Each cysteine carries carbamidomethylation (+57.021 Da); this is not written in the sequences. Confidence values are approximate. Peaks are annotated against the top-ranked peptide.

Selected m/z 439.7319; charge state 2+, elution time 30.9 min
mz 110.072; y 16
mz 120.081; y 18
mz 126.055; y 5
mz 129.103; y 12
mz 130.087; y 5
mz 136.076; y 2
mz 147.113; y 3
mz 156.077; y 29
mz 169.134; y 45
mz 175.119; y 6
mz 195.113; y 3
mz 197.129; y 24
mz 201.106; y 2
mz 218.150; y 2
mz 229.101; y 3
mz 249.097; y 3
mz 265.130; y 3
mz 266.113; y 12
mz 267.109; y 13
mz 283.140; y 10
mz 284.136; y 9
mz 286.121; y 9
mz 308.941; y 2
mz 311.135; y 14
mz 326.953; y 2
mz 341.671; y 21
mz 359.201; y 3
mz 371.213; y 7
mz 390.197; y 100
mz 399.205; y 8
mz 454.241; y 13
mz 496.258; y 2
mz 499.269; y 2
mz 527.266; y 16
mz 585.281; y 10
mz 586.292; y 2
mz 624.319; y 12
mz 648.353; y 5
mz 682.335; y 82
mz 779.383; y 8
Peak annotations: y1 +H (156.077); y2 +Q (284.136); y4 +GI (454.241); y5 +M (585.281); y6 +P (682.335); y6++ (341.671); y7 +P (779.383); y7++ (390.197); b2 +VP (197.129); y2-NH3 (267.109); a2 (169.134); int. PP (195.113); int. PM-CO (201.106); int. PM (229.101); int. PMG (286.121); int. PMGI (399.205); int. PPMGI (496.258); int. PMGIQ (527.266); int. PPMGIQ (624.319); Imm-H (110.072)
Suggested sequence: VPPMGIQH
Probability: 99%
Modifications: none | Theoretical neutral mass: 877.4480 Da | Matched intensity: 78% | Cleavages seen: 6 of 7 | Protein: Protein Cripto (CRIPTO, P13385) | Species: Homo sapiens | Residues the ladder does not order: G5-I6

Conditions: The sample derives from Homo sapiens. Fragmentation: HCD.